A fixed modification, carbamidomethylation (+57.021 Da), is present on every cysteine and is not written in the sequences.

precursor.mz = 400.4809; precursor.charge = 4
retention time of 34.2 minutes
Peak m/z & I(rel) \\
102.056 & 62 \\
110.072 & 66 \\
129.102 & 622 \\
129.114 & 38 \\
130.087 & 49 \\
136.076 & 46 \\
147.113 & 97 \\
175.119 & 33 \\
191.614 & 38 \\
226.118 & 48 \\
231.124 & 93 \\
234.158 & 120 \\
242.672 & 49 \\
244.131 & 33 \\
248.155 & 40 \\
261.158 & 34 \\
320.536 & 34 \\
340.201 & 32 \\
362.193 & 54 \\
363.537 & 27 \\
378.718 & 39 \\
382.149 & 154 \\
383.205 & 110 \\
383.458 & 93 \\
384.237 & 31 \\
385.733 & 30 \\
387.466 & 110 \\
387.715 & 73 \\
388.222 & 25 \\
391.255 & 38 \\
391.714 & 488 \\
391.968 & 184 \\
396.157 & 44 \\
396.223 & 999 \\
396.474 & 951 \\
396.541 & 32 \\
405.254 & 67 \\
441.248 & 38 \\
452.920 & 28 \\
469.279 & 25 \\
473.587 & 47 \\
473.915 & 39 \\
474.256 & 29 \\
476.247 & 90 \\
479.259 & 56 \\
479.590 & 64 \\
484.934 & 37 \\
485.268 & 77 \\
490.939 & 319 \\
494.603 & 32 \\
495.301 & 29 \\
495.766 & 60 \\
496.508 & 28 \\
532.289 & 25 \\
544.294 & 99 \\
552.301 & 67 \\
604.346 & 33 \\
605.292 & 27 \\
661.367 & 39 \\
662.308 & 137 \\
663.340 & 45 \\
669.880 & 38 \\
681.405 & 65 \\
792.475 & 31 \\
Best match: KNRLPSLKGETNNK
Confidence in the match: 0.99
PTMs: none
Theoretical neutral mass: 1597.8900 Da
Share of listed intensity explained: 61%
Backbone bonds with an ion: 10 of 13
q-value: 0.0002
Measured neutral mass: 1597.894 Da
Assignments:
102.056  imm E
129.102  y1-H2O
129.114  imm R
130.087  y1-NH3
147.113  y1
191.614  b3-NH3++
226.118  b2-NH3
244.131  y2-NH3
248.155  b4-NH3++
261.158  y2
340.201  b6-NH3++
384.237  internal NRL
396.223  precursor-NH3++++
396.474  precursor-NH3++++ 13C
405.254  b7++
452.920  y12+++
476.247  y4
484.934  b13+++
490.939  y13+++
495.301  b4-NH3
495.766  y9++
544.294  y10++
604.346  b11-NH3++
605.292  y5
661.367  b12-NH3++
662.308  y6
669.880  b12++
792.475  b7-NH3

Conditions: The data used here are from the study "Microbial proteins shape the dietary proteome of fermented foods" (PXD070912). Experimental condition: material: tempeh; extract: SDS lysate, S-Trap tryptic peptides. Digestion: trypsin. Mass spectrometer Orbitrap Exploris 480, fragmentation HCD.